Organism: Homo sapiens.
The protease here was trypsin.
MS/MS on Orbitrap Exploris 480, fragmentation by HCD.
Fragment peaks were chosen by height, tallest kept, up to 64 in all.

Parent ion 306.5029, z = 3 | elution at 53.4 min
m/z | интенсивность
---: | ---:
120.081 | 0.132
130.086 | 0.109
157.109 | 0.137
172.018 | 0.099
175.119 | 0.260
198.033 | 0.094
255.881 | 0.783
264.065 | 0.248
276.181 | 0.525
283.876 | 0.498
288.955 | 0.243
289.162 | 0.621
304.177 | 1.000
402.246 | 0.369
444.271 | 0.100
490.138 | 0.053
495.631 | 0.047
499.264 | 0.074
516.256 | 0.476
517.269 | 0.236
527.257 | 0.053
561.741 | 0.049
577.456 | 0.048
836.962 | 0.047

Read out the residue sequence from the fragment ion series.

The precursor's neutral mass is 916.487 Da, given m/z 306.5029 and charge 3+.

Reading the y ions from the C-terminus, with water plus a proton (19.018) as the start:
y1 175.119: +156.101 = R
y2 289.162: +114.043 = N
y3 402.246: +113.084 = L/I
y4 517.269: +115.023 = D
Difference between MH+ and the last y ion: 400.23 = residues left unassigned

b-ion ladder, read starting at the N-terminus, from a single proton (1.007):
b2 304.177: +303.170 = a gap that fits F + R (order open)
b4 516.256: +212.079 = a gap that fits D + P (order open)
From the end of the b ladder to the whole peptide (MH+, less water): 383.23 = residues left unassigned

From b 304.177, y 517.269 and the neutral mass: 97.06 = P

Together the steps give <gap 303.170>PDLNR, with each open stretch written as its mass. Each L may be isoleucine.

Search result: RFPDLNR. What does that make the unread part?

303.170: RF, 303.170 by calculation
Its calculated mass is 916.488 Da, and the precursor gives 916.487.

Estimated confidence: confident, 99%
Matched peaks:
ion	m/z
b(2)	304.177
y(2)	289.162
a(2)	276.181
b(4)	516.256
y(3)	402.246
y(1)	175.119
y(4)	517.269
y(1)-H2O	157.109
immonium F	120.081
y(4)-H2O	499.264